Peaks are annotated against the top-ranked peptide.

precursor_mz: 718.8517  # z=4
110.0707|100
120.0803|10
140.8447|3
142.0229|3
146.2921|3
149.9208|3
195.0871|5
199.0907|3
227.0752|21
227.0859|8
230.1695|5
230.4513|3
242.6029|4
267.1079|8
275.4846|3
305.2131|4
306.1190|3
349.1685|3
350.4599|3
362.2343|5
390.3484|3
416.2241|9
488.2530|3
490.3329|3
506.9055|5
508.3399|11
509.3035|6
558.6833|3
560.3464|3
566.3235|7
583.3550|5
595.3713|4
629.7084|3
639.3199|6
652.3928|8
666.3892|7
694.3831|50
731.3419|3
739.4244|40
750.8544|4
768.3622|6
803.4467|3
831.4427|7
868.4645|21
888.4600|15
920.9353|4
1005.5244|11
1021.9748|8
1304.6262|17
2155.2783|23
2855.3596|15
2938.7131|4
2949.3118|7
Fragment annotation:
| m/z | ion |
|---|---|
| 508.3399 | y2 +GK(+304.21) |
| 595.3713 | y3 +S |
| 652.3928 | y4 +G |
| 739.4244 | y5 +S |
| 868.4645 | y6 +E |
| 1005.5244 | y7 +H |
| 920.9353 | y16++ |
| 362.2343 | b1 +(+304.21)-G |
| 509.3035 | b2 +F |
| 566.3235 | b3 +G |
| 694.3831 | b4 +Q |
| 831.4427 | b5 +H |
| 416.2241 | b5++ |
| 888.4600 | b6 +G |
| 488.2530 | b7++ +S |
| 1304.6262 | b11 |
| 768.3622 | b14++ +SSG |
| 490.3329 | y2-H2O |
| 731.3419 | b13-NH3++ |
| 666.3892 | a4 |
| 803.4467 | a5 |
| 195.0871 | HG internal |
| 267.1079 | HE internal |
| 110.0707 | H immonium |
| 120.0803 | F immonium |
| 305.2131 | whole tag |
Putative IDs:
  (+304.21)-GFGQHGSGSGQSSGFGQHESGSGK(+304.21), probability 99%
Mods: a TMTpro tag on the N-terminus and a TMTpro tag on K24 | Elemental formula: C108[13C]14H184N34[15N]4O42 | Precursor error: -0.2 ppm | Protein: Filaggrin-2 (FLG2, Q5D862) | Location: 960-983 | Residues the ladder does not order: S9-Q11, S12-G14, F15-Q17, G23-K24

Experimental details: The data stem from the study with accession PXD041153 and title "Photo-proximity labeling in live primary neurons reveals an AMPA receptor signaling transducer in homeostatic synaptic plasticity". The analysed material came from Rattus norvegicus. Experimental condition: material: primary neurons. The protease here was trypsin. Spectra were acquired on Orbitrap Exploris 480. Fragments with a clear isotope pattern were recalculated as singly charged ions.